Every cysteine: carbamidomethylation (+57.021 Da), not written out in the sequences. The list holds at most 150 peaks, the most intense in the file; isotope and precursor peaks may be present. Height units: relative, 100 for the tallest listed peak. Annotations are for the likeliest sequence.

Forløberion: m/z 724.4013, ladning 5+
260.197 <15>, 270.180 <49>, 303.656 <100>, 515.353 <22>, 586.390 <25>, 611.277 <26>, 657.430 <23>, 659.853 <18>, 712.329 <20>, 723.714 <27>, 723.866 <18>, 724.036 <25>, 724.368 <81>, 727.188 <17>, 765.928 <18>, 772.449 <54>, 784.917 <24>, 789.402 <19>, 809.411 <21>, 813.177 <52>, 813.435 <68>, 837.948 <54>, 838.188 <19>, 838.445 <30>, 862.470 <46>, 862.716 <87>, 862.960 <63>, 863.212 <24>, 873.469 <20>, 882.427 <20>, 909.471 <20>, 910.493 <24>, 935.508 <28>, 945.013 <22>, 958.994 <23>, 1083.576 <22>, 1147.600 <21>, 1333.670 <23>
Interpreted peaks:
260.197: y2
270.180: b3
515.353: y5
586.390: y6
657.430: y7
772.449: y8
909.471: y17++
935.508: y9
958.994: y18++
Candidates:
1. AVVVLDAQDKVIHAELVGEIKDEPNYDAALAALK, probability 0.75
2. AVVVLDAQDKVIHAQLVGEIKDEPNYDAALAALK as its M+1 isotope, probability 0.15
Observed mass: 3616.970 Da

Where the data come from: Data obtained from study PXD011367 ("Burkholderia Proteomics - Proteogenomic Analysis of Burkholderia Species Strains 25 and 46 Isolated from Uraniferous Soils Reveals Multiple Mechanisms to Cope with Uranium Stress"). The sample comes from Burkholderia sp. H5.7(2011). Digestion: trypsin. The mass spectrometer was Q Exactive.